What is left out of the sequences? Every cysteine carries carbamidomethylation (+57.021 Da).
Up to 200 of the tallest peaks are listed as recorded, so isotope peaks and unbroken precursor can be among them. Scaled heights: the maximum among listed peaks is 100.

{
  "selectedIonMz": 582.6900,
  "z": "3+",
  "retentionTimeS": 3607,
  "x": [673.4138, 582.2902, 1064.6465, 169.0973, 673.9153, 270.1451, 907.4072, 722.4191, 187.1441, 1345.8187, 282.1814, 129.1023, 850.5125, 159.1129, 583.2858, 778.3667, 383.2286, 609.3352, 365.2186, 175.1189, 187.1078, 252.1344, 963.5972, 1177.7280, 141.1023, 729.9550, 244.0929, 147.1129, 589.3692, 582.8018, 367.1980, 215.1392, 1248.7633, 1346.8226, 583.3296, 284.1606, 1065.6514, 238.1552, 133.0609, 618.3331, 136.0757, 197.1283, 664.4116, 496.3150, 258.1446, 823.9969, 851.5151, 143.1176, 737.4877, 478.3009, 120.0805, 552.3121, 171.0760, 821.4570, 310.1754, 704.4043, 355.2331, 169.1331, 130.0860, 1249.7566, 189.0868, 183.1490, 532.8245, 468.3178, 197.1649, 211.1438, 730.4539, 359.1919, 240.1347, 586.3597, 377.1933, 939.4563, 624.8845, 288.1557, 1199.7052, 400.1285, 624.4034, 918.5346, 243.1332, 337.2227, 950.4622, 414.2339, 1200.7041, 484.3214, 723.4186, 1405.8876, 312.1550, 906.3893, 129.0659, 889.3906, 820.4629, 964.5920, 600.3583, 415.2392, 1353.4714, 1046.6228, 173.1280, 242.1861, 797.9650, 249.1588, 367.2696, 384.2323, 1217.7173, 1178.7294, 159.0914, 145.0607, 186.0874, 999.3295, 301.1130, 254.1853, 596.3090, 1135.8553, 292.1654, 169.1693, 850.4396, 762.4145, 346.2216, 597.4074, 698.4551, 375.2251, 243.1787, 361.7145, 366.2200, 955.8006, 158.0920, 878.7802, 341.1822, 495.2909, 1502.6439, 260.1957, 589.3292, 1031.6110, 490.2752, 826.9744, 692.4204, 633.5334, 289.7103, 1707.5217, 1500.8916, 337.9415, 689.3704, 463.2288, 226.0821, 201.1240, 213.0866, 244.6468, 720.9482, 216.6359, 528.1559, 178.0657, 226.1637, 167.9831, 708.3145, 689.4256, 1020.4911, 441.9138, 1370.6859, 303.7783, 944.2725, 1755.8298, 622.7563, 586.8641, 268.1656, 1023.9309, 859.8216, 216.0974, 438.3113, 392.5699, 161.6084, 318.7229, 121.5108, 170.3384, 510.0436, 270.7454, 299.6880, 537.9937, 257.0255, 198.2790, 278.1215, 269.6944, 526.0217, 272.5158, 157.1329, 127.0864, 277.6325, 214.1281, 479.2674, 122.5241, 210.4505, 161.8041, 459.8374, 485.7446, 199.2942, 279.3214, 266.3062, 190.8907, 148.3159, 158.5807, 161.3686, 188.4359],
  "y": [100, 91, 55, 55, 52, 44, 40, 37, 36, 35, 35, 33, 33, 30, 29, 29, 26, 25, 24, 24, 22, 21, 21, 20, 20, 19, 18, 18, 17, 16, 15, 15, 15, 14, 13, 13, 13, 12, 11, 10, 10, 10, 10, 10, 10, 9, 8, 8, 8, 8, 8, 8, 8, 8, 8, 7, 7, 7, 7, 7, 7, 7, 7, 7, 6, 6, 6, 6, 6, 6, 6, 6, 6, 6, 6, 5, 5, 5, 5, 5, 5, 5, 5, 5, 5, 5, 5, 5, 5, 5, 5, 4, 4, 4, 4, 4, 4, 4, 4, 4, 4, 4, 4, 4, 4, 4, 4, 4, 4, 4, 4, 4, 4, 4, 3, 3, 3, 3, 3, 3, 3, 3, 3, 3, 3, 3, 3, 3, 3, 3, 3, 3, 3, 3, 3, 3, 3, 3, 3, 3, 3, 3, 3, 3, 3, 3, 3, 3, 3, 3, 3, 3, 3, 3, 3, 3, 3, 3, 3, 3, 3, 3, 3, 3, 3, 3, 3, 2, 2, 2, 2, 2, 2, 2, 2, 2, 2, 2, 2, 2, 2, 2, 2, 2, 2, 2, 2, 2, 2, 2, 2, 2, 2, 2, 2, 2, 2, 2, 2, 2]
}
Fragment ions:
- 129.1023: y1-H2O
- 130.0860: y1-NH3
- 136.0757: imm(Y)
- 147.1129: y1
- 159.1129: a2
- 169.0973: b2-H2O
- 171.0760: int. ST-H2O
- 183.1490: int. LP-CO
- 187.1078: b2
- 187.1441: int. TL-CO
- 189.0868: int. ST
- 197.1283: int. TL-H2O
- 211.1438: int. LP
- 215.1392: int. TL
- 242.1861: int. LK
- 270.1451: b3-H2O
- 282.1814: int. LPA
- 288.1557: b3
- 292.1654: y2-H2O
- 310.1754: y2
- 361.7145: y7++
- 367.1980: y3
- 383.2286: b4-H2O
- 384.2323: b4-H2O isotope
- 495.2909: y4
- 496.3150: int. PAITL
- 532.8245: y10++
- 552.3121: y5
- 589.3692: y11++
- 609.3352: y6
- 624.4034: int. PAITLK
- 624.8845: y12++
- 673.4138: y13++
- 673.9153: y13++ isotope
- 720.9482: y14-H2O++
- 722.4191: y7
- 723.4186: y7 isotope
- 729.9550: y14++
- 730.4539: y14++ isotope
- 823.9969: y16++
- 850.5125: y8
- 851.5151: y8 isotope
- 963.5972: y9
- 964.5920: y9 isotope
- 1064.6465: y10
- 1065.6514: y10 isotope
- 1177.7280: y11
- 1178.7294: y11 isotope
- 1248.7633: y12
- 1249.7566: y12 isotope
- 1345.8187: y13
- 1346.8226: y13 isotope
Candidate peptides:
1) VSTLPAITLKLGGKGYK | confident, 99%
Mods: none | Chemical formula: C81H140N20O22 | Error: +1.8 ppm | Matched intensity: 53% | Backbone bonds with an ion: 16 of 16 | From protein: Cathepsin D (CTSD, P07339) | Residues: 332-348 | Organism: Homo sapiens | Measured neutral mass: 1745.048 Da

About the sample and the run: Sample species: Homo sapiens. Recorded for this sample: clinical group: histologically normal; time: adult; material: gallbladder; extract: basic reversed-phase peptide fractionation; method: basic reversed-phase fractionation, LTQ Orbitrap Elite; fraction: 10. Proteolysis was carried out with trypsin. The data were collected using HCD fragmentation.